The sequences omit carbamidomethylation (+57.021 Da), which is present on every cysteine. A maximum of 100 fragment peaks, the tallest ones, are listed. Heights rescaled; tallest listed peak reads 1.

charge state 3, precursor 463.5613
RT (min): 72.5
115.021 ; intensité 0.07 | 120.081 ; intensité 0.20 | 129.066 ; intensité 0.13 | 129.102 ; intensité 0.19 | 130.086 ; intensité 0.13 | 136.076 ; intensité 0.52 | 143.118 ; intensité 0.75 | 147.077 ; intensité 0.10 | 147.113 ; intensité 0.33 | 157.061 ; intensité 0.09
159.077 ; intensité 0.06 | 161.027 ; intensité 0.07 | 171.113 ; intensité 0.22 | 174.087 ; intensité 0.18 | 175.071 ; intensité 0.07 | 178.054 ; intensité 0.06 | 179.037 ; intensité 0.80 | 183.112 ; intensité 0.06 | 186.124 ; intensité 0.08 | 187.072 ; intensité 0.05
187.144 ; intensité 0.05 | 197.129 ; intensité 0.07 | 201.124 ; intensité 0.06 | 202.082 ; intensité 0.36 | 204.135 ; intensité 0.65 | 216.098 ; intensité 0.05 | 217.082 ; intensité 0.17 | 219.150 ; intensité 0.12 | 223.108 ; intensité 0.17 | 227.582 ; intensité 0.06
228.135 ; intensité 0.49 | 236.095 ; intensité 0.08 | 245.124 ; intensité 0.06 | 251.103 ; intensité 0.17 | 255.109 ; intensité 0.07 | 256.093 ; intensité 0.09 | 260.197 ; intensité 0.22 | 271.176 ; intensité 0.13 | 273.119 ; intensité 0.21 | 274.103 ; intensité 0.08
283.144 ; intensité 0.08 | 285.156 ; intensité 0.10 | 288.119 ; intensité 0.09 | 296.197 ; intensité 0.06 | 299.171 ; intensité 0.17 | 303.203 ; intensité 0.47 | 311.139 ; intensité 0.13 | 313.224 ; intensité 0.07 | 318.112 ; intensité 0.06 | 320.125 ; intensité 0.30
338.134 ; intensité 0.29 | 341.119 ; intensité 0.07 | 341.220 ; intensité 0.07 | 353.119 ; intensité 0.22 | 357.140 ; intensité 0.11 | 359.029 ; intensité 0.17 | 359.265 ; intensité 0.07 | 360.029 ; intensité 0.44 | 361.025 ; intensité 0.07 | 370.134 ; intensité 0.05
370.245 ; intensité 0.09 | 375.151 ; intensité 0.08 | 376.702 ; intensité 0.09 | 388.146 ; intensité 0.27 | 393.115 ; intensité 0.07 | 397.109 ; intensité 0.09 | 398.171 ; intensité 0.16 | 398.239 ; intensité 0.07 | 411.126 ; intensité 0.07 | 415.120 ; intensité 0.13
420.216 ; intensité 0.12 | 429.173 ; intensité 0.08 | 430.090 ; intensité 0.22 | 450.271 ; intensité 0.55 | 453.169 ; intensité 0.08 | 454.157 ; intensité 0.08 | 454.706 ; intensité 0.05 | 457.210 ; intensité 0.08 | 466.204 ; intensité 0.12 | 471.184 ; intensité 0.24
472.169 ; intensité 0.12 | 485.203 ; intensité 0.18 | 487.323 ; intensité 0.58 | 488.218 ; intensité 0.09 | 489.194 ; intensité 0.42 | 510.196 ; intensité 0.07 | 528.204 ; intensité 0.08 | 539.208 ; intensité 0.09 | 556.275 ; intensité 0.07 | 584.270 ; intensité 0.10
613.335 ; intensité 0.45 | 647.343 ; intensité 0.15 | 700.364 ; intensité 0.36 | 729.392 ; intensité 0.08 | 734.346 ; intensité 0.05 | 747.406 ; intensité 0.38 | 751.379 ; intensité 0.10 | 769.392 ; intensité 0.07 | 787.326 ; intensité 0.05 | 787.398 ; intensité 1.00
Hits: {"NSADTISSYFVGK": "99%"}
Modified residues: none | Molecular formula: C61H93N15O22 | Calculated monoisotopic mass: 1387.6620 Da | Precursor mass error: +0.1 ppm | Cleavages seen: 11 of 12 | Precursor neutral mass: 1387.662 Da | Order not fixed by the main ion series: N1-S2
Explained peaks:
imm F 120.081
y(1)-H2O+ 129.102
y(1)-NH3+ 130.086
imm Y 136.076
y(1)+ 147.113
a(2)+ 174.087
y(2)-H2O+ 186.124
b(2)+ 202.082
y(2)+ 204.135
a(3)+ 245.124
b(3)-H2O+ 255.109
b(3)-NH3+ 256.093
b(3)+ 273.119
internal-SAD 274.103
internal-ADT 288.119
y(3)+ 303.203
internal-SSY-H2O 320.125
internal-SSY 338.134
b(4)-H2O+ 370.134
internal-SADT 375.151
b(4)+ 388.146
internal-SYF 398.171
y(4)+ 450.271
b(5)-H2O+ 471.184
b(5)-NH3+ 472.169
internal-SSYF 485.203
b(5)+ 489.194
b(6)-H2O+ 584.270
y(5)+ 613.335
y(6)+ 700.364
y(7)-H2O+ 769.392
y(7)+ 787.398

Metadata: The origin of the sample is Apis mellifera. Sample details: material: crude venom. Digested with trypsin. Mass spectrometer used: Q Exactive HF-X.